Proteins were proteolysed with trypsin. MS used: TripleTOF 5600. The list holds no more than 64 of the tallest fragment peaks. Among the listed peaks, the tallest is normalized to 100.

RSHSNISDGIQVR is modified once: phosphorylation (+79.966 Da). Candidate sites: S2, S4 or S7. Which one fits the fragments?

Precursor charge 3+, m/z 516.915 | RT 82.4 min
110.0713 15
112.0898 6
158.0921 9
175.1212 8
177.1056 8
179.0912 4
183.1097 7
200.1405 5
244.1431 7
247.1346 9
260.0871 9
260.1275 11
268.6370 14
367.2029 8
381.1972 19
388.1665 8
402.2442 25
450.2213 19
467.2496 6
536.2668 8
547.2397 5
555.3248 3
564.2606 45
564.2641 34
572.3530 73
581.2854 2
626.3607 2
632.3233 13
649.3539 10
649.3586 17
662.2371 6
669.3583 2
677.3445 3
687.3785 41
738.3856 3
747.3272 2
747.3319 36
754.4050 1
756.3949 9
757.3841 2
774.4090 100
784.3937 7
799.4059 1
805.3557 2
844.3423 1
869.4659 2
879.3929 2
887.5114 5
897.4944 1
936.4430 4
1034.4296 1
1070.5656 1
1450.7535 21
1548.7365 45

S4 fits b2 at 244.1431 and b3 at 381.1972; the alternative, S2, fails to. S4, not S7, is consistent with b6++ at 388.1665, b5 at 662.2371 and y7 at 774.4090. S4 bears the modification, and the peptide is RSHS(ph)NISDGIQVR.

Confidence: 0.98
Fragment matches: 110.0713 imm H, 158.0921 y1-NH3, 175.1212 y1, 244.1431 b2, 260.0871 internal-SDG, 381.1972 b3, 388.1665 b6++, 402.2442 y3, 450.2213 b4-H3PO4, 555.3248 y5-NH3, 564.2641 b5-H3PO4, 572.3530 y5, 662.2371 b5, 669.3583 y6-H2O, 677.3445 b6-H3PO4, 687.3785 y6, 756.3949 y7-H2O, 757.3841 y7-NH3, 774.4090 y7, 844.3423 b7-H2O, 879.3929 b8-H3PO4, 887.5114 y8, 936.4430 b9-H3PO4, 1070.5656 y10-H3PO4, 1548.7365 precursor